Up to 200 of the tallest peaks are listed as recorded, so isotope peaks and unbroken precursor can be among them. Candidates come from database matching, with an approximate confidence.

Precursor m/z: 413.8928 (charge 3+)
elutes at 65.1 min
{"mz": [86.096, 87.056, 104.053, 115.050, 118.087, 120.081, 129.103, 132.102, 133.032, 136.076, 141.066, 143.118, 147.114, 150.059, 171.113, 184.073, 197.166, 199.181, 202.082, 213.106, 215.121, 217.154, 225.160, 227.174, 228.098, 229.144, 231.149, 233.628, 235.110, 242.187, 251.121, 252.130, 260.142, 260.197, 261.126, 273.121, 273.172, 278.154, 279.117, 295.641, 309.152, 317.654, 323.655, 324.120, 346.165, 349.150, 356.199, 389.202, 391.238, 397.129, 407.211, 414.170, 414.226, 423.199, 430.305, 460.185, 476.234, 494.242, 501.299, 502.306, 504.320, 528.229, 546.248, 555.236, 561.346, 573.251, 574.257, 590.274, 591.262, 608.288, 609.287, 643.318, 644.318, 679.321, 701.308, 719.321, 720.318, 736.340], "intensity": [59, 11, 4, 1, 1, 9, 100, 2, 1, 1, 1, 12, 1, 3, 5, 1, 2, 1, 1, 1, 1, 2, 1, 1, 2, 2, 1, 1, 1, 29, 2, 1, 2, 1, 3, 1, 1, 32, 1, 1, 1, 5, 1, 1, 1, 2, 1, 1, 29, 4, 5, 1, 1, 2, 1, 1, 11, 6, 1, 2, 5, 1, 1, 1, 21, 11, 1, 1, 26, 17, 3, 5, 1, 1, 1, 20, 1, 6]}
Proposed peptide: KMFSNAGILKM
Estimated probability: 99%
Modified residues: none | Intensity explained: 66% | Backbone bonds with an ion: 9 of 10 | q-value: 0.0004 | From protein: Intraflagellar transport protein 88 homolog (IFT88, Q13099) | Neutral mass: 1238.657 Da
Peak labels: 150.06 is y_1 +M, 278.15 is y_2 +K, 391.24 is y_3 +L, 504.32 is y_4 +I, 561.35 is y_5 +G, 260.14 is b_2 +KM, 407.21 is b_3 +F, 494.24 is b_4 +S, 608.29 is b_5 +N, 679.32 is b_6 +A, 736.34 is b_7 +G, 261.13 is y_2-NH3, 389.20 is b_3-H2O, 476.23 is b_4-H2O, 590.27 is b_5-H2O, 591.26 is b_5-NH3, 295.64 is b_5-H2O++, 719.32 is b_7-NH3, 143.12 is int. GI-CO, 171.11 is int. GI, 184.07 is int. SN-H2O, 199.18 is int. IL-CO, 202.08 is int. SN, 227.17 is int. IL, 242.19 is int. LK, 251.12 is int. MF-CO, 273.12 is int. SNA, 279.12 is int. MF, 349.15 is int. FSN, 86.10 is Imm-L/I, 87.06 is Imm-N, 104.05 is Imm-M, 120.08 is Imm-F, 609.29 is b_5 isotope, 720.32 is b_7-NH3 isotope

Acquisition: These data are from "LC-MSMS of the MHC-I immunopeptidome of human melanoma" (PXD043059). Source species: Homo sapiens. The analysis was done without digesting the sample with a protease. Instrument: orbitrap.